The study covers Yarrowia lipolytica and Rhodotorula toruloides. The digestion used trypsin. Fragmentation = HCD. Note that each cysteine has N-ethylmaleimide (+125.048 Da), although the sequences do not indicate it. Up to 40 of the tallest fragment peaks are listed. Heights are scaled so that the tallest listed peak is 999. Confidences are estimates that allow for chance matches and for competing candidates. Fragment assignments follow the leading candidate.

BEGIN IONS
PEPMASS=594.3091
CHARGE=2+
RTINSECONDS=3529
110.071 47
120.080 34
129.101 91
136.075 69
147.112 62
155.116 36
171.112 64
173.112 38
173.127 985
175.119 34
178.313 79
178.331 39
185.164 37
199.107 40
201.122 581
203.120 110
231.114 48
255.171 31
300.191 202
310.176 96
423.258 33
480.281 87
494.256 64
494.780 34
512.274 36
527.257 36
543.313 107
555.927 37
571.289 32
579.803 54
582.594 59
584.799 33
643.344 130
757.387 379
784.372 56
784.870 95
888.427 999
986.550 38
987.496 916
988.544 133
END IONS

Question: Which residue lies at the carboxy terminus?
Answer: Lysine, K.

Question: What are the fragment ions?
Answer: 147.112 = y1 | 310.176 = y2 | 423.258 = y3 | 480.281 = y4 | 643.344 = y5 | 757.387 = y6 | 888.427 = y7 | 987.496 = y8 | 494.256 = y8^2 | 201.122 = b2 | 300.191 = b3 | 129.101 = y1-H2O | 173.127 = a2 | 171.112 = int GL | 203.120 = int VM-CO | 231.114 = int VM | 136.075 = imm. Y

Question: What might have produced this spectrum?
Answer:
- SLVMNYGLYK | 0.99

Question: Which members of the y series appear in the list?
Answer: y1, y2, y3, y4, y5, y6, y7 and y8.

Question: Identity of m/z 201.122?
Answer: The peak at m/z 201.122 is b2: the first 2 residues (SL), charge 1+.